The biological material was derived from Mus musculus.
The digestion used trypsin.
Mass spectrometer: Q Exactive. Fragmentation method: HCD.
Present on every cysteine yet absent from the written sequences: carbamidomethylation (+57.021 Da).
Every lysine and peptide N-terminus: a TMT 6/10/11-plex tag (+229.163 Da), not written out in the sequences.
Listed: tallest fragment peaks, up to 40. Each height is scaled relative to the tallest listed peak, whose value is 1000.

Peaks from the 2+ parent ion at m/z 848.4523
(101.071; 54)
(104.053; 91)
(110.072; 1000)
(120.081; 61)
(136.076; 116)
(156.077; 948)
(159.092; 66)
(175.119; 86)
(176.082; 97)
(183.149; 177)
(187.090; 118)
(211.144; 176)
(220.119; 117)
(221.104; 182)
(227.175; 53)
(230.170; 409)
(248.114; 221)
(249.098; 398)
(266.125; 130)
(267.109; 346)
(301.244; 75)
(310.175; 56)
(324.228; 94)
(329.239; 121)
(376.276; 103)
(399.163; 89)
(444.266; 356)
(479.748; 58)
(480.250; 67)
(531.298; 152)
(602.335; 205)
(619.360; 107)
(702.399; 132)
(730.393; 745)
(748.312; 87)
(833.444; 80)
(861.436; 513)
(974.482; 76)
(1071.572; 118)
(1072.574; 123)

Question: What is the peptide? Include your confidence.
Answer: VDSAQMPLILDQH
Estimated probability: 0.99

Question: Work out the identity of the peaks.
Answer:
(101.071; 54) imm. Q
(104.053; 91) imm. M
(110.072; 1000) imm. H
(120.081; 61) unassigned
(136.076; 116) unassigned
(156.077; 948) y(1)
(159.092; 66) unassigned
(175.119; 86) unassigned
(176.082; 97) unassigned
(183.149; 177) int PL-28
(187.090; 118) unassigned
(211.144; 176) int PL
(220.119; 117) unassigned
(221.104; 182) unassigned
(227.175; 53) int LI
(230.170; 409) intact tag
(248.114; 221) unassigned
(249.098; 398) unassigned
(266.125; 130) y(2)-18
(267.109; 346) y(2)-17
(301.244; 75) a(1)
(310.175; 56) unassigned
(324.228; 94) int PLI
(329.239; 121) b(1)
(376.276; 103) unassigned
(399.163; 89) y(3)
(444.266; 356) b(2)
(479.748; 58) unassigned
(480.250; 67) unassigned
(531.298; 152) b(3)
(602.335; 205) b(4)
(619.360; 107) unassigned
(702.399; 132) a(5)
(730.393; 745) b(5)
(748.312; 87) unassigned
(833.444; 80) a(6)
(861.436; 513) b(6)
(974.482; 76) unassigned
(1071.572; 118) b(8)
(1072.574; 123) b(8) iso1

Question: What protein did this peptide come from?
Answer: Alpha-sarcoglycan (Sgca, P82350), residues 375 to 387.

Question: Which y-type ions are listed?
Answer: y1 and y3.

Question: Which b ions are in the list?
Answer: b1, b2, b3, b4, b5, b6 and b8.

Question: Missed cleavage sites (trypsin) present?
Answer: Zero missed sites.